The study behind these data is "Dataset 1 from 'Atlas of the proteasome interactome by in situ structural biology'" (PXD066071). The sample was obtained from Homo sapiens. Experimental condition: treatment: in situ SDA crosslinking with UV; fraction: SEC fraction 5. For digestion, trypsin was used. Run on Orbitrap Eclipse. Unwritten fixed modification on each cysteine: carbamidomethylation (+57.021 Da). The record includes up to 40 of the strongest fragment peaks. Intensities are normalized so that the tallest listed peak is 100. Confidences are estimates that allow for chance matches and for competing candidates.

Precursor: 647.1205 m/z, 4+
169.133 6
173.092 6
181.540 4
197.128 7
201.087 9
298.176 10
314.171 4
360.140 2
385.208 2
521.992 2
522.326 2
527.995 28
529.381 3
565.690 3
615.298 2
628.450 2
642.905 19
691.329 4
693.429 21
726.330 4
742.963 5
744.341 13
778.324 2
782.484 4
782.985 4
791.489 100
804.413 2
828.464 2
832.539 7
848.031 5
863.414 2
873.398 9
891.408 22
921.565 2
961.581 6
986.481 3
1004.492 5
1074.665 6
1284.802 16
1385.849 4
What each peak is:
m/z 791.489: y14++
m/z 527.995: y14+++
m/z 891.408: b8
m/z 693.429: y12++
m/z 642.905: y11++
m/z 1284.802: y11
m/z 744.341: b7
m/z 298.176: int(PVT)
m/z 201.087: b2
m/z 873.398: b8-H2O
m/z 832.539: y7
m/z 197.128: int(PV)
m/z 961.581: y8
m/z 1074.665: y9
m/z 173.092: a2
m/z 169.133: int(PV-CO)
m/z 742.963: y13++
m/z 848.031: y15++
m/z 1004.492: b9
m/z 314.171: b3
m/z 782.985: y14-H2O++ isotope
m/z 726.330: b7-H2O
m/z 1385.849: y12
m/z 782.484: y14-H2O++
m/z 529.381: y4
m/z 986.481: b9-H2O
m/z 565.690: y15+++
m/z 628.450: y5
m/z 385.208: b4
m/z 360.140: int(TEE)
m/z 863.414: a8
m/z 921.565: y16++
m/z 615.298: b6
Proposed peptide: AELATEEFLPVTPILEGFVILRK (prob. 0.99)
PTMs: none
Formula: C122H197N27O34
Monoisotopic mass: 2584.4516 Da
Precursor error: +0.5 ppm
Intensity explained: 95%
Bonds covered: 15 of 22
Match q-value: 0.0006
Source protein: 26S proteasome non-ATPase regulatory subunit 2 (PSMD2, Q13200)
Position in protein: 880-902
Precursor neutral mass: 2584.453 Da